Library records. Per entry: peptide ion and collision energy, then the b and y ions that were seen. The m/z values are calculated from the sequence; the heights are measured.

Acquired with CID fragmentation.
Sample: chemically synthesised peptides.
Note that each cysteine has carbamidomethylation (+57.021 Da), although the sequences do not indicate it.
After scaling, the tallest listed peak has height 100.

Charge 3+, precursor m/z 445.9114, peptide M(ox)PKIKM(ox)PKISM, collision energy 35
963.537|1 <y8>
858.458|1 <b7>
850.453|1 <y7>
761.405|5 <b6>
722.358|8 <y6>
614.369|48 <b5>
594.846|78 <y10 2+>
593.838|100 <b10 2+>
575.322|89 <y5>
550.322|88 <b9 2+>
546.319|28 <y9 2+>
493.780|14 <b8 2+>
486.274|18 <b4>
482.272|23 <y8 2+>
478.269|3 <y4>
429.732|11 <b7 2+>
381.206|38 <b6 2+>
373.190|11 <b3>
361.682|38 <y6 2+>
307.688|5 <b5 2+>
288.165|9 <y5 2+>
245.095|7 <b2>
237.090|15 <y2>
187.099|1 <b3 2+>
150.058|20 <y1>

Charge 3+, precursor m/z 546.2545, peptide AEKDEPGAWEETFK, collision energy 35
1308.574|1 <y11>
1064.505|1 <y9>
984.442|4 <b9>
967.452|4 <y8>
910.430|5 <y7>
839.393|97 <y6>
798.363|71 <b8>
783.360|3 <y13 2+>
745.825|11 <b13 2+>
727.326|24 <b7>
718.838|24 <y12 2+>
672.291|3 <b12 2+>
670.304|4 <b6>
653.314|75 <y5>
621.767|9 <b11 2+>
597.277|2 <y10 2+>
573.251|15 <b5>
557.246|9 <b10 2+>
532.756|27 <y9 2+>
524.271|26 <y4>
492.725|58 <b9 2+>
484.230|7 <y8 2+>
455.719|27 <y7 2+>
444.209|3 <b4>
420.200|100 <y6 2+>
399.685|87 <b8 2+>
395.229|7 <y3>
364.167|8 <b7 2+>
335.656|10 <b6 2+>
329.182|1 <b3>
294.181|4 <y2>
287.129|1 <b5 2+>
201.087|8 <b2>

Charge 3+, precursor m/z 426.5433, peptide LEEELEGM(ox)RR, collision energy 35
800.367|1 <b7>
743.346|1 <b6>
664.320|1 <y5>
614.303|1 <b5>
582.769|30 <y9 2+>
552.255|1 <b9 2+>
535.277|1 <y4>
518.248|100 <y8 2+>
501.219|1 <b4>
478.255|1 <y3>
453.727|6 <y7 2+>
389.205|3 <y6 2+>
372.177|1 <b3>
332.663|1 <y5 2+>
331.220|1 <y2>
268.142|1 <y4 2+>
243.134|12 <b2>
175.119|1 <y1>

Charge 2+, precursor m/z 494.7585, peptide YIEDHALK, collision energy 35
842.404|10 <b7>
825.446|6 <y7>
729.320|3 <b6>
712.362|100 <y6>
658.283|2 <b5>
583.320|9 <y5>
521.224|2 <b4>
468.293|6 <y4>
421.706|1 <b7 2+>
413.227|5 <y7 2+>
406.197|2 <b3>
356.685|1 <y6 2+>
331.234|3 <y3>
277.155|17 <b2>
260.197|2 <y2>
147.113|1 <y1>

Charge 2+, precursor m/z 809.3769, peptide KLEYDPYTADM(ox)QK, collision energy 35
1489.651|6 <y12>
1471.641|2 <b12>
1376.568|10 <y11>
1343.582|1 <b11>
1247.525|12 <y10>
1196.547|14 <b10>
1084.462|13 <y9>
1081.520|4 <b9>
1010.483|4 <b8>
969.435|100 <y8>
909.435|7 <b7>
872.382|2 <y7>
746.372|1 <b6>
745.329|5 <y12 2+>
736.324|1 <b12 2+>
709.319|8 <y6>
688.787|1 <y11 2+>
672.295|1 <b11 2+>
649.319|75 <b5>
624.266|1 <y10 2+>
608.271|5 <y5>
542.734|1 <y9 2+>
541.264|1 <b9 2+>
537.234|3 <y4>
534.292|6 <b4>
485.221|1 <y8 2+>
455.221|1 <b7 2+>
436.695|1 <y7 2+>
422.207|10 <y3>
371.229|4 <b3>
355.163|1 <y6 2+>
275.171|1 <y2>
242.186|1 <b2>

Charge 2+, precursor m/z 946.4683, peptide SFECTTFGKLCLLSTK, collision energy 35
1745.824|9 <b15>
1657.829|3 <y14>
1644.776|11 <b14>
1557.744|28 <b13>
1528.786|10 <y13>
1444.660|14 <b12>
1368.755|28 <y12>
1331.576|13 <b11>
1267.708|50 <y11>
1171.545|24 <b10>
1166.660|53 <y10>
1058.461|16 <b9>
1019.592|100 <y9>
962.570|17 <y8>
930.366|8 <b8>
873.415|16 <b15 2+>
873.345|16 <b7>
834.475|50 <y7>
829.418|67 <y14 2+>
779.376|5 <b13 2+>
764.897|75 <y13 2+>
726.276|5 <b6>
721.391|37 <y6>
684.881|9 <y12 2+>
666.292|5 <b11 2+>
634.358|6 <y11 2+>
625.229|5 <b5>
586.276|2 <b10 2+>
583.834|4 <y10 2+>
561.361|12 <y5>
524.181|4 <b4>
510.300|2 <y9 2+>
448.277|16 <y4>
364.150|7 <b3>
335.193|22 <y3>

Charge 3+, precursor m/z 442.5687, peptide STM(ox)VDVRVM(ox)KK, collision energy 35
1051.491|1 <b9>
904.456|1 <b8>
891.508|1 <y7>
805.387|1 <b7>
776.481|1 <y6>
677.413|1 <y5>
649.286|1 <b6>
619.833|2 <y10 2+>
590.297|2 <b10 2+>
569.310|65 <y9 2+>
550.218|12 <b5>
526.249|1 <b9 2+>
521.312|1 <y4>
495.792|10 <y8 2+>
446.258|1 <y7 2+>
435.191|1 <b4>
422.243|5 <y3>
403.197|1 <b7 2+>
388.744|100 <y6 2+>
339.210|1 <y5 2+>
336.122|2 <b3>
275.208|1 <y2>
261.159|1 <y4 2+>
211.625|1 <y3 2+>
189.087|5 <b2>
147.113|1 <y1>
138.108|1 <y2 2+>

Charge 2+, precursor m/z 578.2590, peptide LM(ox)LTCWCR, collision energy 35
1042.427|2 <y7>
981.399|4 <b7>
895.391|100 <y6>
821.368|3 <b6>
782.307|52 <y5>
681.260|29 <y4>
635.289|4 <b5>
521.717|27 <y7 2+>
521.229|27 <y3>
475.258|8 <b4>
448.199|4 <y6 2+>
391.657|1 <y5 2+>
374.211|14 <b3>
341.133|1 <y4 2+>
335.150|8 <y2>
261.127|31 <b2>
175.119|2 <y1>